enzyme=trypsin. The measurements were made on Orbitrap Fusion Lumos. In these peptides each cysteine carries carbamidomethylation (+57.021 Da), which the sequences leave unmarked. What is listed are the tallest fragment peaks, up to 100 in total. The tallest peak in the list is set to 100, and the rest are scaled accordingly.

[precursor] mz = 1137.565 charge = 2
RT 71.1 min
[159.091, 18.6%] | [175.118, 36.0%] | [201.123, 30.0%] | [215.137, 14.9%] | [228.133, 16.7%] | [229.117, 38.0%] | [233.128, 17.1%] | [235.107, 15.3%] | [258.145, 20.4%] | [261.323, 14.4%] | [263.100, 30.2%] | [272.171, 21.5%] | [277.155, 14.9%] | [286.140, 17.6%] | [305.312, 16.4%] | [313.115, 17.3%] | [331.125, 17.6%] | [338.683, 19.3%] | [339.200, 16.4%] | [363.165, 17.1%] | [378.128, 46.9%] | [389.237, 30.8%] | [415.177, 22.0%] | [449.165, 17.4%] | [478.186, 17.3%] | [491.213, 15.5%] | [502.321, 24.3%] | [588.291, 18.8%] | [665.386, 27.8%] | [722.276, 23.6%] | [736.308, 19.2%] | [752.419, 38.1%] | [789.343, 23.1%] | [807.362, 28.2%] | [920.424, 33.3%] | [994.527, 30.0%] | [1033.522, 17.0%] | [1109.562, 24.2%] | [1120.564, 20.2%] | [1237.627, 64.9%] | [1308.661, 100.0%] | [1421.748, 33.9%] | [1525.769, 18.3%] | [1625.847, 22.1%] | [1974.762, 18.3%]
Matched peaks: {"389.237": "y3 +LEK", "502.321": "y4 +L", "665.386": "y5 +Y", "752.419": "y6 +S", "994.527": "y8 +IE", "1109.562": "y9 +N(+0.98)", "1237.627": "y11 +GA", "1308.661": "y12 +A", "1421.748": "y13 +I", "1625.847": "y15 +GF", "229.117": "b2 +IN(+0.98)", "491.213": "b4 +FD", "258.145": "y2-H2O", "201.123": "a2", "235.107": "N(+0.98)F-CO internal", "263.100": "N(+0.98)F internal", "277.155": "YL internal", "331.125": "DASG internal", "363.165": "ASGF internal", "378.128": "N(+0.98)FD internal", "449.165": "N(+0.98)FDA internal"}
Assignment: IN(+0.98)FDASGFIAGAN(+0.98)IESYLLEK
P(correct): 0.95
Modified residues: deamidation on N2 and deamidation on N13; Formula: C104H156N22O35; Monoisotopic mass: 2273.1103 Da; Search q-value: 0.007; Measured neutral mass: 2273.115 Da; Residues whose order the peaks leave open: I1-N2, F3-D4, A5-S6, G7-F8, G11-A12, I14-E15, L19-K21